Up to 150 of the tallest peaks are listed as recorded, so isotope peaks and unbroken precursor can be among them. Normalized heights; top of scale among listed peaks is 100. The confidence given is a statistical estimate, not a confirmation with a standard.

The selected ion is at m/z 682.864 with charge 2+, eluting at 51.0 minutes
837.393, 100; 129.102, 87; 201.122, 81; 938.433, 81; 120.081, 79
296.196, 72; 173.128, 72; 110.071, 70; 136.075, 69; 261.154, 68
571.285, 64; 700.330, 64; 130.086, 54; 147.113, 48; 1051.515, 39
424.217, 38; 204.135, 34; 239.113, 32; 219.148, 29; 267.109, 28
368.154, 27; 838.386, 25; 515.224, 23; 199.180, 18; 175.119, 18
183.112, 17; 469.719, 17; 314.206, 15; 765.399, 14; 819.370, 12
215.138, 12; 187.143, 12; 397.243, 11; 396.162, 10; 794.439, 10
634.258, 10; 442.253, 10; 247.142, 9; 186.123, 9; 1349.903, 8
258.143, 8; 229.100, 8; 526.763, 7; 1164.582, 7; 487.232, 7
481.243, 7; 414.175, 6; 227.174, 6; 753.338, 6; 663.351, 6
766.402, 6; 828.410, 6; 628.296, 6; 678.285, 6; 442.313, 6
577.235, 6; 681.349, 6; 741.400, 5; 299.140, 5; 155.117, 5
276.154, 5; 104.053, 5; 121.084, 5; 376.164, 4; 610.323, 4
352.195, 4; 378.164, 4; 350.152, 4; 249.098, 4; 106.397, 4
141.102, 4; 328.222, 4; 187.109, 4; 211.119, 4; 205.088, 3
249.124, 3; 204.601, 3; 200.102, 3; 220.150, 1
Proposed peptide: LSLLTHEFYGGK
Estimated probability: 0.99
Modifications: none; Molecular formula: C64H97N15O18; Matched intensity: 83%; Bonds covered: 10 of 11; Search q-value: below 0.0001; Protein match: Malate dehydrogenase (Oxaloacetate-decarboxylating) (HMPREF9195_00503, A0AA87NTG2); Protein positions: 35-46; Precursor neutral mass: 1363.713 Da
Ion assignments:
- 837.393: y7
- 129.102: y1-H2O
- 201.122: b2
- 938.433: y8
- 120.081: Imm-F
- 296.196: b3-H2O
- 173.128: a2
- 110.071: Imm-H
- 136.075: Imm-Y
- 261.154: y3
- 571.285: y5
- 700.330: y6
- 130.086: y1-NH3
- 147.113: y1
- 1051.515: y9
- 424.217: y4
- 204.135: y2
- 239.113: internal TH
- 267.109: internal HE
- 368.154: internal THE
- 515.224: internal THEF
- 199.180: internal LL-CO
- 183.112: b2-H2O
- 469.719: y8++
- 314.206: b3
- 819.370: y7-H2O
- 215.138: internal LT
- 187.143: internal LT-CO
- 396.162: internal HEF-H2O
- 794.439: b7
- 186.123: y2-H2O
- 414.175: internal HEF
- 227.174: internal LL
- 577.235: internal HEFY
- 121.084: Imm-F 13C
- 352.195: internal LTH
- 249.098: internal HE-H2O
- 328.222: internal LLT
- 187.109: y2-NH3
- 211.119: internal TH-CO

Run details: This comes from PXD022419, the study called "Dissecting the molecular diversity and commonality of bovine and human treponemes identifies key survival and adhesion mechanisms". The sample was digested using trypsin. Recorded on Q Exactive.